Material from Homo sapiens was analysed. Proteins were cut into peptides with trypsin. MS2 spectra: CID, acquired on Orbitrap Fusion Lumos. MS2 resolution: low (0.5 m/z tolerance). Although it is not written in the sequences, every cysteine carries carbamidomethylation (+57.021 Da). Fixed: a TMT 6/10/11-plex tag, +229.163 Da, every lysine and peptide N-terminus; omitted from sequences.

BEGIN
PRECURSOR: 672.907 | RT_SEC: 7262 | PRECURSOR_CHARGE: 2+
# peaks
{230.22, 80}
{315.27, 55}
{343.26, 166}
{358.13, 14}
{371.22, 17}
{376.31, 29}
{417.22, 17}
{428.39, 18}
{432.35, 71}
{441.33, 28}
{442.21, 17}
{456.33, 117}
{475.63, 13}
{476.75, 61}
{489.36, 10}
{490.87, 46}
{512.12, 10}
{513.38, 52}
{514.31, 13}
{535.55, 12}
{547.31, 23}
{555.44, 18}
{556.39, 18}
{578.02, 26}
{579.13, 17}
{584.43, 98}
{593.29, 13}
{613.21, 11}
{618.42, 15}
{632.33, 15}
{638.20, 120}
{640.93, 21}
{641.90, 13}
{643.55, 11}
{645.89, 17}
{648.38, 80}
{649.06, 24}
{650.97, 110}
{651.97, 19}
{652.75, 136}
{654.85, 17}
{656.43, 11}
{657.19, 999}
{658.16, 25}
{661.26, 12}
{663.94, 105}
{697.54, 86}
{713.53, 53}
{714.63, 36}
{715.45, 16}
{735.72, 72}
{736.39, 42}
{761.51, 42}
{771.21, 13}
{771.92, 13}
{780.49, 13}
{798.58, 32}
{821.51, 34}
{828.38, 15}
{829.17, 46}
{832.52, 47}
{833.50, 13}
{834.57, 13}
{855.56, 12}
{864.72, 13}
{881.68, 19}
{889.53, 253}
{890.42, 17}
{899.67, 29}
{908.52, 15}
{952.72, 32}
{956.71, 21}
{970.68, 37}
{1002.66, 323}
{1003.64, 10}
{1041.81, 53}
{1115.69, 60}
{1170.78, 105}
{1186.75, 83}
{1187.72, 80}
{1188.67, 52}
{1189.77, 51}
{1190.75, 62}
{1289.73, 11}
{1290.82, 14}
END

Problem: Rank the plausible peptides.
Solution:
  LLGAITTAAER (0.99)

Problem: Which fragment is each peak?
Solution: y10 at 1002.66, y9 at 889.53, b1 at 343.26, b2 at 456.33, b10 at 1170.78, parent-H2O++ at 663.94, b4 at 584.43, b5 at 697.54, y6 at 648.38, a1 at 315.27, b9 at 1041.81, b3 at 513.38, y8 at 832.52, y7 at 761.51, b8 at 970.68, b6 at 798.58, b8-H2O at 952.72, b7 at 899.67, y5 at 547.31, y9 M+1 at 890.42, b3 M+1 at 514.31, y8 M+1 at 833.50, y10 M+1 at 1003.64

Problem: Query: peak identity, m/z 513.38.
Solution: The ion b3 gives the peak at m/z 513.38; it corresponds to the first 3 residues (LLG), charge 1+.

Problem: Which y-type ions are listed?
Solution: y5, y6, y7, y8, y9 and y10.

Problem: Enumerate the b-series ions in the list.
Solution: b1, b2, b3, b4, b5, b6, b7, b8, b9 and b10.

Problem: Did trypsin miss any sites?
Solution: Zero missed sites.